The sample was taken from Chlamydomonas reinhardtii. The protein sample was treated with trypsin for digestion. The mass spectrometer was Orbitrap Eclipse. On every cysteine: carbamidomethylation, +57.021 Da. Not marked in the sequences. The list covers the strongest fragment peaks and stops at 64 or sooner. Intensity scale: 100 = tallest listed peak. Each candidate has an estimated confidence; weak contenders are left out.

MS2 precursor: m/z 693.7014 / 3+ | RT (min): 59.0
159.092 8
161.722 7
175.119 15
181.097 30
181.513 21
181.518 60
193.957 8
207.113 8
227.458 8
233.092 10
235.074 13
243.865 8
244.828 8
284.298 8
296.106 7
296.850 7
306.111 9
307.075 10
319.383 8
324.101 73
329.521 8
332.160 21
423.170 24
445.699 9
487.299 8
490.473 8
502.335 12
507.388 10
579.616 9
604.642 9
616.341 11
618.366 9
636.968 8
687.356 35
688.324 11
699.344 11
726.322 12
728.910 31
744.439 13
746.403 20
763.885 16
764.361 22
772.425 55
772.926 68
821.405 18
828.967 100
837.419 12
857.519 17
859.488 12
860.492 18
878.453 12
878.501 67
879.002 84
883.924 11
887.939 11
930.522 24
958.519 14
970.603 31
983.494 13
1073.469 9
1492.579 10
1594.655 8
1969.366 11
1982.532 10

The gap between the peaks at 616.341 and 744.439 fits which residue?
A difference of 128.098 is observed; it matches lysine (K), residue mass 128.095.

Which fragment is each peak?
175.119 (y1 +R); 487.299 (y4 +ALQ); 616.341 (y5 +E); 744.439 (y6 +K); 857.519 (y7 +L); 970.603 (y8 +L); 728.910 (y13²⁺); 772.425 (y14²⁺ +S); 828.967 (y15²⁺ +L); 878.501 (y16²⁺ +V); 958.519 (y17²⁺ +C); 324.101 (b2 +YC); 423.170 (b3 +V); 296.106 (a2); 772.926 (y14²⁺ iso1); 879.002 (y16²⁺ iso1)

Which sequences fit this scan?
YCVLSGNESVLLKEALQR [high]

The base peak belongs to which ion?
m/z 828.967 = y15²⁺; the last 15 residues (LSGNESVLLKEALQR), charge 2+.